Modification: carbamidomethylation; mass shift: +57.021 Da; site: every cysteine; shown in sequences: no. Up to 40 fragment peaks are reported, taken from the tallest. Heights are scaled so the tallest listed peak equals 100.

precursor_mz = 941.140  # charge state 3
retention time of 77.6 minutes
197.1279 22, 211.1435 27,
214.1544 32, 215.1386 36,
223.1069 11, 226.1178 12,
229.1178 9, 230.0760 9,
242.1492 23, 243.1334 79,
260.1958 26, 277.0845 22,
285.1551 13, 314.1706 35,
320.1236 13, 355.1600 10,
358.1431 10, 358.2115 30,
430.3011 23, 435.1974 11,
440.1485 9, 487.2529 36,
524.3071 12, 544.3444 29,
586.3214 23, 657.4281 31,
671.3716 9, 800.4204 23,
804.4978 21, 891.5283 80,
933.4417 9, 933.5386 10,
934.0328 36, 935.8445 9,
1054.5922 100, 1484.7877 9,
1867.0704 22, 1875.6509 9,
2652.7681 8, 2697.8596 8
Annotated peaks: 260.20 [y2 +LK], 430.30 [y4 +GI], 544.34 [y5 +N], 657.43 [y6 +L], 804.50 [y7 +F], 891.53 [y8 +S], 1054.59 [y9 +Y], 243.13 [b2 +LE], 314.17 [b3 +A], 524.31 [b5 +PL], 671.37 [b6 +F], 800.42 [b7 +E], 215.14 [a2], 211.14 [int(PL)], 229.12 [int(EV)], 230.08 [int(DN)], 277.08 [int(M[Oxidation]E)], 285.16 [int(LNG)], 358.21 [int(PLF)], 440.15 [int(M[Oxidation]EY)], 487.25 [int(PLFE)], 586.32 [int(PLFEV)]
Candidates:
1. LEAPLFEVM[Oxidation]EYSDNIYSFLNGILK [0.99]
Modified residues: oxidation on M9 | Formula: C131H197N27O40S | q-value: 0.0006 | Protein: Peptidase M24 (Cthe_0848, A3DDQ4) | Residues: 66-89 | Taxon: Acetivibrio thermocellus | Residues whose order the peaks leave open: L1-E2, P4-L5, V8-I15, G21-I22, L23-K24

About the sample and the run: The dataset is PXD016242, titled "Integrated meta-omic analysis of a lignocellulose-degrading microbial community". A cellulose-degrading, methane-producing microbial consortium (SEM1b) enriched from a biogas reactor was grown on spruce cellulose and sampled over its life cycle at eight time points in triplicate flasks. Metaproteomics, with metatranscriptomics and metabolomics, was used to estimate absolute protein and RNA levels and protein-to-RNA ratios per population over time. Conditions of this sample: organism: SEM1b microbial consortium (Ruminiclostridium thermocellum, Coprothermobacter proteolyticus, Methanothermobacter thermautotrophicus and others); material: cells from culture; medium: spruce cellulose medium; time: 18 h. Proteins were subjected to digestion with trypsin. The instrument was Q Exactive, and the fragmentation method was HCD.